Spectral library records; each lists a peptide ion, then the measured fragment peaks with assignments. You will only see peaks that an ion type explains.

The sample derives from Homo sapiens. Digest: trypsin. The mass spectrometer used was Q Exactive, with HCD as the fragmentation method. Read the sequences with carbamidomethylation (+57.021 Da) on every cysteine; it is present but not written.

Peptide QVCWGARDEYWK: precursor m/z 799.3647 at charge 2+
129.102 525 (y1-H2O+)
130.086 424 (y1-NH3+)
133.043 229 (Imm-C(cam))
136.075 231 (Imm-Y)
147.112 544 (y1+)
159.091 1000 (Imm-W)
200.139 712 (a2+)
210.123 128 (b2-H2O+)
228.134 235 (b2+)
316.164 141 (y2-NH3+)
333.191 490 (y2+)
371.137 167 (b3-NH3+)
388.163 178 (b3+)
496.255 124 (y3+)
542.732 101 (b9-H2O++)
624.264 127 (b10-H2O++)
625.296 133 (y4+)
685.799 204 (y10++)
735.332 111 (y11++)
790.356 537 (p-H2O++)
790.850 988 (p-NH3++)
973.431 212 (b8+)
1024.481 475 (y8+)
1074.470 99 (a9+)
1085.444 358 (b9-NH3+)
1102.469 427 (b9+)
1210.560 488 (y9+)
1237.542 162 (a10+)
1248.508 431 (b10-NH3+)
1265.534 550 (b10+)
1353.566 99 (y10-NH3+)
1370.591 938 (y10+)
1423.613 218 (a11+)
1434.587 176 (b11-NH3+)
1451.609 197 (b11+)
1469.648 134 (y11+)
Estimated confidence: high

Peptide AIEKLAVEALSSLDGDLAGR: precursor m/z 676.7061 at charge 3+
102.055 58 (Imm-E)
157.060 24 (int. SS-H2O)
157.133 224 (a2+)
173.128 94 (int. LS-CO)
175.071 34 (int. SS)
175.119 71 (y1+)
183.113 29 (int. LS-H2O)
185.128 157 (b2+)
201.087 31 (int. EA)
201.123 80 (int. LS)
229.118 45 (int. VE)
232.140 101 (y2+)
240.134 45 (int. EK-H2O)
258.145 32 (int. EK)
286.153 26 (y3-NH3+)
288.082 27 (int. DGD)
300.155 42 (int. AVE)
303.177 102 (y3+)
314.171 42 (b3+)
401.166 23 (int. LDGD)
403.182 28 (int. SSLD)
412.291 23 (int. KLAV)
416.261 354 (y4+)
427.752 107 (b8++)
442.265 45 (b4+)
463.270 114 (b9++)
531.288 72 (y5+)
537.339 29 (b5-H2O+)
555.350 61 (b5+)
588.308 713 (y6+)
626.385 147 (b6+)
685.324 30 (y7-H2O+)
686.310 27 (y7-NH3+)
703.335 1000 (y7+)
725.454 169 (b7+)
816.419 358 (y8+)
836.486 43 (b8-H2O+)
854.496 317 (b8+)
885.439 42 (y9-H2O+)
897.540 33 (a9+)
903.450 399 (y9+)
907.523 71 (b9-H2O+)
925.533 589 (b9+)
972.473 62 (y10-H2O+)
990.482 591 (y10+)
1038.616 80 (b10+)
1103.566 57 (y11+)
Estimated confidence: high

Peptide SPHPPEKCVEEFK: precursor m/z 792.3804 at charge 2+
110.071 482 (Imm-H)
120.081 31 (Imm-F)
129.102 317 (y1-H2O+)
130.086 129 (y1-NH3+)
147.112 169 (y1+)
157.097 87 (a2+)
185.092 25 (b2+)
235.118 232 (int. PH)
294.181 157 (y2+)
304.140 397 (b3-H2O+)
322.150 465 (b3+)
405.212 24 (y3-H2O+)
423.224 70 (y3+)
452.252 61 (int. PPEK)
461.216 29 (int. HPPE)
583.283 78 (y9++)
627.282 27 (b6-H2O+)
631.805 791 (y10++)
691.330 303 (y11-H2O++)
700.334 599 (y11++)
811.366 84 (y6+)
939.469 63 (y7+)
1068.504 32 (y8+)
1165.553 341 (y9+)
1244.606 90 (y10-H2O+)
1262.604 1000 (y10+)
1290.583 93 (b11+)
1399.673 69 (y11+)
Estimated confidence: high

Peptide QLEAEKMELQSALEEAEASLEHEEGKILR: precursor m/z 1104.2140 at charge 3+
175.119 506 (y1+)
201.087 544 (int. EA)
225.123 192 (b2-NH3+)
288.203 178 (y2+)
330.129 207 (int. EAE)
354.165 575 (b3-NH3+)
401.286 258 (y3+)
425.202 635 (b4-NH3+)
491.277 585 (y8++)
554.244 366 (b5-NH3+)
555.797 198 (y9++)
586.402 450 (y5+)
612.342 211 (y10++)
655.855 477 (y11++)
691.373 697 (y12++)
715.443 476 (y6+)
755.895 197 (y13++)
791.413 395 (y14++)
844.487 571 (y7+)
855.936 272 (y15++)
920.454 393 (y16++)
976.998 302 (y17++)
981.545 1000 (y8+)
1012.515 298 (y18++)
1056.031 765 (y19++)
1110.589 794 (y9+)
1120.061 587 (y20++)
1176.605 412 (y21++)
1223.672 442 (y10+)
1241.125 650 (y22++)
1310.707 934 (y11+)
1381.741 617 (y12+)
1510.780 480 (y13+)
1581.817 307 (y14+)
1710.862 199 (y15+)
Estimated confidence: fairly high

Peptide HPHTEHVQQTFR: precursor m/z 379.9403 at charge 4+
101.071 145 (Imm-Q)
110.071 1000 (Imm-H)
120.081 146 (Imm-F)
158.092 61 (y1-NH3+)
175.119 212 (y1+)
186.592 37 (b3++)
207.124 33 (a2+)
221.103 35 (int. HT-H2O)
235.119 333 (b2+)
239.113 51 (int. HT)
247.114 28 (b6+++)
249.098 30 (int. EH-H2O)
267.108 27 (int. EH)
301.637 39 (b5++)
305.160 49 (y2-NH3+)
322.187 215 (y2+)
350.145 44 (int. HTE-H2O)
354.166 123 (b3-H2O+)
361.161 112 (b6-H2O++)
368.155 83 (int. HTE)
370.166 214 (b6++)
372.176 26 (b3+)
406.205 26 (y3-NH3+)
419.700 36 (b7++)
423.234 198 (y3+)
505.213 41 (int. HTEH)
533.281 47 (y4-H2O+)
534.265 146 (y4-NH3+)
551.292 161 (y4+)
574.272 36 (a5+)
584.256 123 (b5-H2O+)
602.266 137 (b5+)
662.324 124 (y5-NH3+)
679.350 74 (y5+)
721.314 55 (b6-H2O+)
739.324 70 (b6+)
778.421 32 (y6+)
Estimated confidence: high